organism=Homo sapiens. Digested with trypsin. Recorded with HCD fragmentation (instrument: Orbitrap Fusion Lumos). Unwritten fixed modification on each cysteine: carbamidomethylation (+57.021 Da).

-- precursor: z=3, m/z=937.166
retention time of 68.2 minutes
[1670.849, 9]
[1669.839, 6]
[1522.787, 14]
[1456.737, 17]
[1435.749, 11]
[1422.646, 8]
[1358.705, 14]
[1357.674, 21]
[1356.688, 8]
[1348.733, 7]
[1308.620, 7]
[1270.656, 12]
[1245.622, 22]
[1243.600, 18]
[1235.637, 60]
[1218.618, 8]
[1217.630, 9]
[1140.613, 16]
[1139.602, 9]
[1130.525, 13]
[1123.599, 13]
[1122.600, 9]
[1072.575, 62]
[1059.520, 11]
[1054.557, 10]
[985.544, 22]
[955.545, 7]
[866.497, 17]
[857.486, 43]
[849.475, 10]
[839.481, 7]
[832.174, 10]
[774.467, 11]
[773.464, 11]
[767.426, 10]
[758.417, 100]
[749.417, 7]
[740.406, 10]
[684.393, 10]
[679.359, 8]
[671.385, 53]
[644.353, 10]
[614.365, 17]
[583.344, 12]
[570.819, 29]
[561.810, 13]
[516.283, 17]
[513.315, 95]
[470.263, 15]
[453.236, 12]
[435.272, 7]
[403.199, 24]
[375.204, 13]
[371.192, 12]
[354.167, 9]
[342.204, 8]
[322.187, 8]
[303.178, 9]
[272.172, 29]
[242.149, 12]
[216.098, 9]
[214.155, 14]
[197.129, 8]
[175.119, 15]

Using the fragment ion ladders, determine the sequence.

Since the precursor at m/z 937.166 has charge 3+, its neutral mass is 2808.476 Da.

y-ion series, C-terminus onward, starting at 19.018 (water plus a proton):
y1 175.119: +156.101 = R
y2 303.178: +128.059 = Q
y4 513.315: +210.137 = perhaps L/I + P (order unknown)
y5 614.365: +101.050 = T
y6 671.385: +57.020 = G
y7 758.417: +87.032 = S
y8 857.486: +99.069 = V
y9 985.544: +128.058 = Q
y10 1072.575: +87.031 = S
y11 1235.637: +163.062 = Y
y12 1348.733: +113.096 = L/I
y13 1435.749: +87.016 = S
y14 1522.787: +87.038 = S
y15 1669.839: +147.052 = F
Interval from the last y ion to the full peptide (MH+): 1139.64 = a stretch of undetermined residues

b series read N-terminus first; origin at a proton (1.007):
b2 242.149: +241.142 = perhaps L/I + Q (order unknown)
b3 371.192: +129.043 = E
b4 470.263: +99.071 = V
b5 583.344: +113.081 = L/I
b6 684.393: +101.049 = T
b(n) 955.545: +271.152 = a stretch of undetermined residues

The complement of y 1669.839 lies 185.11 from b 955.545: perhaps G + K (order unknown)

So far the sequence reads (241.142 Da)EVLT(271.152 Da)(185.11 Da)FSSLYSQVSGT(210.137 Da)QR, with masses in place of the unread parts. I and L are not distinguished.

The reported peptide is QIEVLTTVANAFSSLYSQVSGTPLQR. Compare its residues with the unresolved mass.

The gap of 241.142 is QI, calculated 241.143.
The gap of 271.152 is TVA, calculated 271.153.
The gap of 185.11 is NA, calculated 185.080.
The gap of 210.137 is PL, calculated 210.137.
The whole peptide comes to 2808.466 Da, against 2808.476 measured.

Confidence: near certain, 99%
Fragment annotation:
y1: 175.119
y2: 303.178
y4: 513.315
y5: 614.365
y6: 671.385
y7: 758.417
y8: 857.486
y9: 985.544
y10: 1072.575
y11: 1235.637
y12: 1348.733
y13: 1435.749
y14: 1522.787
y15: 1669.839
b2: 242.149
b3: 371.192
b4: 470.263
b5: 583.344
b6: 684.393
b9: 955.545
y7-H2O: 740.406
y8-H2O: 839.481
y10-H2O: 1054.557
y11-H2O: 1217.630
y11-NH3: 1218.618
b3-NH3: 354.167
b4-NH3: 453.236
b7-H2O: 767.426
b8-H2O: 866.497
b11-NH3: 1123.599
b12-NH3: 1270.656
a2: 214.155
internal SQ: 216.098
internal IEV: 342.204
y15 13C: 1670.849